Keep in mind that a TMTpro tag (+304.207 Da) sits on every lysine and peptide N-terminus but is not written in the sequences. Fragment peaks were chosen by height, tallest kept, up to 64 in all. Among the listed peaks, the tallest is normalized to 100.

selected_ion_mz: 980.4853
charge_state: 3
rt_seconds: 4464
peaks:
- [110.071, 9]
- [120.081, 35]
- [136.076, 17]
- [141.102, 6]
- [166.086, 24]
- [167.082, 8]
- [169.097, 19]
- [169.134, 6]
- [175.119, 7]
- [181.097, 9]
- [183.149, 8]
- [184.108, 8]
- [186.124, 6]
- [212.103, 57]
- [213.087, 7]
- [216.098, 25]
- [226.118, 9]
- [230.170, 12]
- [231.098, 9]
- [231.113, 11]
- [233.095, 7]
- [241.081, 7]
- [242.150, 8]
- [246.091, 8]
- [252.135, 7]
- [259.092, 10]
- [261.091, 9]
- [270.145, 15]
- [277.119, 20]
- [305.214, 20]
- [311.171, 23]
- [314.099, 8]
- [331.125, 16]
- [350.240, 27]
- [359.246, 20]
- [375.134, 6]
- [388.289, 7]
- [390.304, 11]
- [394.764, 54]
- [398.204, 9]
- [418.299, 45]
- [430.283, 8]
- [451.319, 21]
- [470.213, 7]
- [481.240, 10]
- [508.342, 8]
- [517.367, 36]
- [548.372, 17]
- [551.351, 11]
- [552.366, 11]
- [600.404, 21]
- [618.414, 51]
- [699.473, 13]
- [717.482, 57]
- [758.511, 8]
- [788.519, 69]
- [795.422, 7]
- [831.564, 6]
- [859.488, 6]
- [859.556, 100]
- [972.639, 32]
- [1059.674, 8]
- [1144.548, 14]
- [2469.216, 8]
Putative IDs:
1. IVTVAAISQDSNPATPNVSTNMEEF	90%
Elemental formula: C120[13C]7H204N30[15N]2O45S
Backbone bonds with an ion: 9 of 24
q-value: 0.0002
Protein's organism: Homo sapiens
Matched peaks:
- imm. F, 120.081
- int. PA-CO, 141.102
- y1, 166.086
- int. PA, 169.097
- int. NP-CO, 184.108
- int. NP, 212.103
- int. SQ, 216.098
- int. EE-CO, 231.098
- int. ME-CO, 233.095
- int. EE-H2O, 241.081
- int. VAA, 242.150
- int. NM, 246.091
- int. PAT-H2O, 252.135
- int. EE, 259.092
- int. ME, 261.091
- int. PAT, 270.145
- y2-H2O, 277.119
- whole tag, 305.214
- int. PNV, 311.171
- int. SQD, 331.125
- int. NME, 375.134
- a1, 390.304
- int. PNVS, 398.204
- b1, 418.299
- int. PATPN, 481.240
- b2, 517.367
- b3-H2O, 600.404
- b3, 618.414
- b4-H2O, 699.473
- b4, 717.482
- b5, 788.519
- a6, 831.564
- b6, 859.556
- b7, 972.639
- b8, 1059.674

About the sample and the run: organism=Homo sapiens. The sample: strain: LNCaP; material: nuclear lysate. The digest was prepared with trypsin. For these measurements the instrument was Orbitrap Exploris 480 and fragmentation was done by HCD.